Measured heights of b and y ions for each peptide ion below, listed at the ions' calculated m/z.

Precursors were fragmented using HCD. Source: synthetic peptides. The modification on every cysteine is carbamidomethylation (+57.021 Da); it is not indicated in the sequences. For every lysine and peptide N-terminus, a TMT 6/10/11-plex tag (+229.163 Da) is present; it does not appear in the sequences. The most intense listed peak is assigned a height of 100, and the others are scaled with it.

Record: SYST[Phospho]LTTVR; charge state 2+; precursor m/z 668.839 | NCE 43
175.1190; 100 y1+
274.1874; 10 y2+
317.2022; 34 b1+
375.2350; 8 y3+
476.2827; 5 y4+
480.2656; 25 b2+
567.2976; 10 b3+
589.3668; 9 y5+

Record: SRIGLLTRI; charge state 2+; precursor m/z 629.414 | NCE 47
132.1019; 15 y1+
288.2030; 26 y2+
317.2022; 38 b1+
322.2081; 26 b4++
378.7501; 24 b5++
389.2507; 32 y3+
435.2921; 29 b6++
473.3033; 56 b2+
485.8160; 35 b7++
502.3347; 18 y4+
563.8665; 79 b8++
643.4089; 24 b4+
672.4403; 100 y6+
756.4929; 29 b5+
785.5244; 38 y7+
869.5770; 24 b6+

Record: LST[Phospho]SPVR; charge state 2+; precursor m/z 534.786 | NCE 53
175.1190; 100 y1+
274.1874; 4 y2+
343.2543; 39 b1+
371.2401; 16 y3+
430.2863; 12 b2+
458.2722; 9 y4+

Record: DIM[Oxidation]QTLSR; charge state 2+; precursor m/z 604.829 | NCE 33
175.1190; 100 y1+
262.1510; 12 y2+
345.1971; 93 b1+
375.2350; 12 y3+
458.2812; 38 b2+
476.2827; 16 y4+
733.3752; 16 b4+
751.3767; 10 y6+
834.4229; 26 b5+
864.4608; 19 y7+
947.5070; 19 b6+
1034.5389; 14 b7+

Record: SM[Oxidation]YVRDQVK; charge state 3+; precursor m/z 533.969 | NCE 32
317.2022; 12 b1+
376.2757; 100 y1+
441.7389; 12 b5++
464.2376; 21 b2+
475.3441; 38 y2+
487.3032; 8 y6++
499.2523; 38 b6++
568.8349; 17 y7++
603.4027; 54 y3+
612.8159; 12 b8++
627.3010; 38 b3+
642.3526; 8 y8++
718.4297; 46 y4+
726.3694; 21 b4+

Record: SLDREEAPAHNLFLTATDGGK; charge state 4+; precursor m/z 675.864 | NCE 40
317.2022; 1 b1+
351.2108; 2 b4++
376.2757; 16 y1+
430.2863; 2 b2+
433.2972; 9 y2+
445.9000; 30 b10+++
480.2534; 5 b6++
483.9143; 91 b11+++
490.3187; 38 y3+
515.7720; 9 b7++
521.6090; 16 b12+++
545.3132; 6 b3+
564.2983; 11 b8++
570.6318; 2 b13+++
599.8169; 100 b9++
605.3456; 20 y4+
608.3265; 1 b14+++
668.3464; 25 b10++
706.3933; 23 y5+
725.3678; 25 b11++
777.4304; 14 y6+
781.9099; 7 b12++
830.4570; 1 b5+
855.4441; 3 b13++
878.4781; 12 y7+
959.4995; 2 b6+
991.5621; 5 y8+
1030.5366; 3 b7+
1138.6306; 3 y9+
1198.6266; 7 b9+

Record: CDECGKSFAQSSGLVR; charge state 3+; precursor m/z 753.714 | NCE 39
175.1190; 100 y1+
274.1874; 7 y2+
387.2714; 4 y3+
390.2009; 23 b1+
444.2929; 9 y4+
505.2278; 60 b2+
531.3250; 11 y5+
604.7938; 19 b6++
618.3569; 18 y6+
634.2704; 17 b3+
648.3099; 19 b7++
704.9091; 3 y11++
721.8441; 18 b8++
733.4199; 8 y12++
746.4155; 11 y7+
757.3626; 26 b9++
794.3010; 9 b4+
813.4352; 11 y13++
817.4526; 15 y8+
821.3919; 18 b10++
851.3225; 3 b5+
864.9079; 7 b11++
877.9565; 21 y14++
908.4240; 7 b12++
935.4700; 7 y15++
936.9347; 27 b13++
964.5211; 10 y9+
993.4767; 10 b14++
1043.0109; 14 b15++

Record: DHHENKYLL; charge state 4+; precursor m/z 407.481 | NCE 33
132.1019; 16 y1+
288.1383; 5 b5+++
310.1611; 21 b3++
345.1971; 37 b1+
374.6824; 21 b4++
407.2243; 100 b6+++
431.7039; 32 b5++
461.5788; 32 b7+++
482.2561; 42 b2+

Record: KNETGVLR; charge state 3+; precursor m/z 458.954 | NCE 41
175.1190; 100 y1+
288.2030; 8 y2+
294.2177; 2 b1++
351.2392; 6 b2++
387.2714; 3 y3+
415.7604; 13 b3++
444.2929; 11 y4+
466.2843; 16 b4++
494.7950; 53 b5++
544.3292; 13 b6++
545.3406; 15 y5+
674.3832; 5 y6+
788.4261; 10 y7+
988.5828; 6 b5+

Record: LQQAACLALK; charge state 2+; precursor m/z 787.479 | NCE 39
343.2543; 86 b1+
376.2757; 100 y1+
471.3128; 65 b2+
489.3598; 47 y2+
560.3969; 41 y3+
599.3714; 48 b3+
670.4086; 38 b4+
673.4810; 17 y4+
741.4457; 27 b5+
833.5116; 18 y5+
901.4763; 27 b6+
904.5488; 17 y6+
975.5859; 15 y7+
1014.5604; 16 b7+
1085.5975; 19 b8+
1103.6444; 7 y8+
1198.6815; 6 b9+
1231.7030; 7 y9+

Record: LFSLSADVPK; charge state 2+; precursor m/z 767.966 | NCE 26
343.2543; 37 b1+
376.2757; 11 y1+
473.3285; 100 y2+
490.3227; 21 b2+
572.3969; 89 y3+
577.3547; 14 b3+
687.4238; 14 y4+
690.4388; 24 b4+
758.4610; 10 y5+
777.4708; 10 b5+
845.4930; 21 y6+
848.5079; 7 b6+
958.5771; 6 y7+
963.5349; 58 b7+
1045.6091; 9 y8+
1062.6033; 31 b8+
1192.6775; 12 y9+